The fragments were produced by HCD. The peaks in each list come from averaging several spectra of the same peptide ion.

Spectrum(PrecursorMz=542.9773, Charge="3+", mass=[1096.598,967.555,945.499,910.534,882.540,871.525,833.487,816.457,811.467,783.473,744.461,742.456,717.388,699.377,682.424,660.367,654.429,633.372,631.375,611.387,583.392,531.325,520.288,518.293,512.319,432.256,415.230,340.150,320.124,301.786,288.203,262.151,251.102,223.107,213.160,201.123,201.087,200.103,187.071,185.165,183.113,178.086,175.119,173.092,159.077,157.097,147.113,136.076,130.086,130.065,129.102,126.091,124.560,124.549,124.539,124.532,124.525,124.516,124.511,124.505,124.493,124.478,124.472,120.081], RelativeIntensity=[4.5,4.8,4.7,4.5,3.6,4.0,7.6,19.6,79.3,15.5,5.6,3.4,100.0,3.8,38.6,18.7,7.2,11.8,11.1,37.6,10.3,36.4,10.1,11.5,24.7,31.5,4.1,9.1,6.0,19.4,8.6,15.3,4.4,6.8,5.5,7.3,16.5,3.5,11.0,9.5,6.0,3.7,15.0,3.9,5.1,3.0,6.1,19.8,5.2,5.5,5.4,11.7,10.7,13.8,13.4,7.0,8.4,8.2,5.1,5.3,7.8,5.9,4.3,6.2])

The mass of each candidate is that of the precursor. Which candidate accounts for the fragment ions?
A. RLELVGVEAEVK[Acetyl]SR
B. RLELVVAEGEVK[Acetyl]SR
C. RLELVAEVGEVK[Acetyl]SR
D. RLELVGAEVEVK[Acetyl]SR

C: RLELVAEVGEVK[Acetyl]SR. A count of matched b and y ions gives 9 for A, 11 for B, 15 for C and 9 for D.

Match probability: 0.99
Labelled peaks: 126.091 is Imm-K(ac)-NH3, 129.102 is internal VG-CO, 157.097 is internal VG, 159.077 is internal GE-CO, 173.092 is internal AE-CO, 175.119 is y1, 185.165 is internal LV-CO, 187.071 is internal GE, 201.087 is internal AE, 213.160 is internal LV, 262.151 is y2, 415.230 is y3-NH3, 432.256 is y3, 512.319 is b4, 531.325 is y4, 583.392 is a5, 611.387 is b5, 654.429 is a6, 660.367 is y5, 682.424 is b6, 699.377 is y6-H2O, 717.388 is y6, 783.473 is a7, 811.467 is b7, 816.457 is y7, 882.540 is a8, 910.534 is b8, 945.499 is y8, 967.555 is b9, 1096.598 is b10